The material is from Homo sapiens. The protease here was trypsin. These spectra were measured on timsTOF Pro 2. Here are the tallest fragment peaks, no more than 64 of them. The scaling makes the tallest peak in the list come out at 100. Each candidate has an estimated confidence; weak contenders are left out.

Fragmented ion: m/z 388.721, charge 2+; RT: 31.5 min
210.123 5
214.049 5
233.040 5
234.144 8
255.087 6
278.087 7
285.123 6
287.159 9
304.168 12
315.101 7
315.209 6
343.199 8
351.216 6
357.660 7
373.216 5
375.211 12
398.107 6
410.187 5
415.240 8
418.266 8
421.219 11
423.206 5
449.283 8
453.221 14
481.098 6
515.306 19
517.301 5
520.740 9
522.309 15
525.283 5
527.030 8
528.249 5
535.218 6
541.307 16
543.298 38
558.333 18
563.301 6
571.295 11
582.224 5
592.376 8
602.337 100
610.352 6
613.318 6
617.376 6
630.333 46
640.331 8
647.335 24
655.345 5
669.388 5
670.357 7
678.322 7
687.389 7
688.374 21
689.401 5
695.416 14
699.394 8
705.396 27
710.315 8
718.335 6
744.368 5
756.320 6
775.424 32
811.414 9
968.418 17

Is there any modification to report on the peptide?
No reportable modification.

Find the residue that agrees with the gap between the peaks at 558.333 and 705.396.
For a gap of 147.063, the match is phenylalanine (F), with residue mass 147.068.

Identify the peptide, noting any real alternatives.
AFRPASK
Probability: 98%
Runners-up: none

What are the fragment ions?
y2 = 234.144, y5 = 558.333, y6 = 705.396, b3 = 375.211, b5 = 543.298, b6 = 630.333, y5-17 = 541.307, y6-18 = 687.389, y6-17 = 688.374, b5-18 = 525.283, a5 = 515.306, a6 = 602.337

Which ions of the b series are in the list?
b3, b5 and b6.

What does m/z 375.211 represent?
Identity of m/z 375.211: b3 - the first 3 residues (AFR), charge 1+.